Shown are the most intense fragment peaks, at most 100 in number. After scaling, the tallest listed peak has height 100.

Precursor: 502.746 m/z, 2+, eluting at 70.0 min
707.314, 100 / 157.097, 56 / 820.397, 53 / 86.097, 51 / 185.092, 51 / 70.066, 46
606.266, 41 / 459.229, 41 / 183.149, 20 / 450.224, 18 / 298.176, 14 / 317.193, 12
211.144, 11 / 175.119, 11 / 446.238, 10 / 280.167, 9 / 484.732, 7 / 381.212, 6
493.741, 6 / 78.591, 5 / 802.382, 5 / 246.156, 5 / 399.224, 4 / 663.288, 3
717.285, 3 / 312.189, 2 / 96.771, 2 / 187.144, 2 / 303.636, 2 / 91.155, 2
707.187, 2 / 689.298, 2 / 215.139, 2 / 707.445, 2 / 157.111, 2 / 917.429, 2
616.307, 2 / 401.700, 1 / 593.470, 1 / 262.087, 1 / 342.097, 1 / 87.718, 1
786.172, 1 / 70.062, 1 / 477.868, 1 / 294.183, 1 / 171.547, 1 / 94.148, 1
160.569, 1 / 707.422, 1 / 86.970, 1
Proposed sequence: SPLTC[Carbamidomethyl]EAAR (99%)
Modifications: carbamidomethylation on C5; Matched intensity: 93%; Backbone bonds with an ion: 8 of 8; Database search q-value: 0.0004; Measured neutral mass: 1003.477 Da; Stretches of unproven order: none
Fragment assignments: 70.07 (immonium P), 86.10 (immonium L/I), 157.10 (a2), 175.12 (y1), 183.15 (int PL-CO), 185.09 (b2), 187.14 (int LT-CO), 211.14 (int PL), 215.14 (int LT), 246.16 (y2), 262.09 (int TC[Carbamidomethyl]), 280.17 (b3-H2O), 294.18 (int PLT-H2O), 298.18 (b3), 303.64 (y5^2+), 312.19 (int PLT), 317.19 (y3), 381.21 (b4-H2O), 399.22 (b4), 401.70 (y7-H2O^2+), 446.24 (y4), 450.22 (y8-H2O^2+), 459.23 (y8^2+), 493.74 (parent-H2O^2+), 606.27 (y5), 689.30 (y6-H2O), 707.31 (y6), 802.38 (y7-H2O), 820.40 (y7)

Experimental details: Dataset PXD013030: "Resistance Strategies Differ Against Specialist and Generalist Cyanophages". The sample: organism: Synechococcus; treatment: cyanophage infection. The peptides come from proteins digested with trypsin. MS2 spectra: HCD, acquired on Q Exactive.